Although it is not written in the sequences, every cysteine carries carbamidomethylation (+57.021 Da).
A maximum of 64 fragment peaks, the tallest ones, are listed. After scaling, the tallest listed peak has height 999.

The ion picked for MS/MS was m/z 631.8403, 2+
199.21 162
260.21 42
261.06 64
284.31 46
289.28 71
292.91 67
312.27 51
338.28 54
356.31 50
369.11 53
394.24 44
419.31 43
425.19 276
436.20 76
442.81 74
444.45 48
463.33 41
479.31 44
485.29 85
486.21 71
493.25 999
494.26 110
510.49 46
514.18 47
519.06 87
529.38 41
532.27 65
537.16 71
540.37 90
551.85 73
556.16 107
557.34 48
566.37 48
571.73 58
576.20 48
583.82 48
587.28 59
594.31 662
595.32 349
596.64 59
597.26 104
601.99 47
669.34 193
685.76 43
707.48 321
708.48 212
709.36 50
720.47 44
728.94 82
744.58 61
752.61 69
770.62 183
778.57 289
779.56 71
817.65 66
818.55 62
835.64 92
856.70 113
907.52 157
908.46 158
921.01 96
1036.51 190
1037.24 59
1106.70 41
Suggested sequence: LLEEALTGFNR
Estimated probability: 99%
Modified residues: none
Molecular formula: C56H91N15O18
Calculated mass: 1261.6667 Da
Explained intensity: 50%
Observed mass: 1261.666 Da
Residues whose order the peaks leave open: F9-R11
Ions assigned:
199.21 162 a2
260.21 42 n/a
261.06 64 n/a
284.31 46 n/a
289.28 71 n/a
292.91 67 n/a
312.27 51 n/a
338.28 54 b3-H2O
356.31 50 b3
369.11 53 n/a
394.24 44 n/a
419.31 43 y3-NH3
425.19 276 n/a
436.20 76 y3
442.81 74 n/a
444.45 48 n/a
463.33 41 n/a
479.31 44 n/a
485.29 85 b4
486.21 71 n/a
493.25 999 y4
494.26 110 y4+i
510.49 46 n/a
514.18 47 n/a
519.06 87 y9^2
529.38 41 n/a
532.27 65 n/a
537.16 71 n/a
540.37 90 n/a
551.85 73 n/a
556.16 107 b5
557.34 48 b5+i
566.37 48 n/a
571.73 58 n/a
576.20 48 n/a
583.82 48 n/a
587.28 59 n/a
594.31 662 y5
595.32 349 n/a
596.64 59 n/a
597.26 104 n/a
601.99 47 n/a
669.34 193 b6
685.76 43 n/a
707.48 321 y6
708.48 212 n/a
709.36 50 n/a
720.47 44 n/a
728.94 82 n/a
744.58 61 n/a
752.61 69 n/a
770.62 183 n/a
778.57 289 y7
779.56 71 y7+i
817.65 66 n/a
818.55 62 n/a
835.64 92 n/a
856.70 113 n/a
907.52 157 y8
908.46 158 n/a
921.01 96 n/a
1036.51 190 y9
1037.24 59 n/a
1106.70 41 n/a

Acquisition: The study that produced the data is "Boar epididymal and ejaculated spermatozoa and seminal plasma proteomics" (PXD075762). The sample material stems from Sus scrofa domesticus. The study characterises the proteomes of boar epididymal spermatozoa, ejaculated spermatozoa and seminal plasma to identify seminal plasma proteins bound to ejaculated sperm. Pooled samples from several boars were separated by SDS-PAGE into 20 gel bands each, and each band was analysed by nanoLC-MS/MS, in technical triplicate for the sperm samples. Sample details: strain: Pietrain; material: epididymal spermatozoa; health: mature fertile; fraction: gel band 19; extract: SDS extraction, SDS-PAGE in-gel tryptic digest. Enzyme used for proteolysis: trypsin. These are CID spectra acquired on LTQ Orbitrap Velos. Fragment m/z values are accurate only to about 0.5.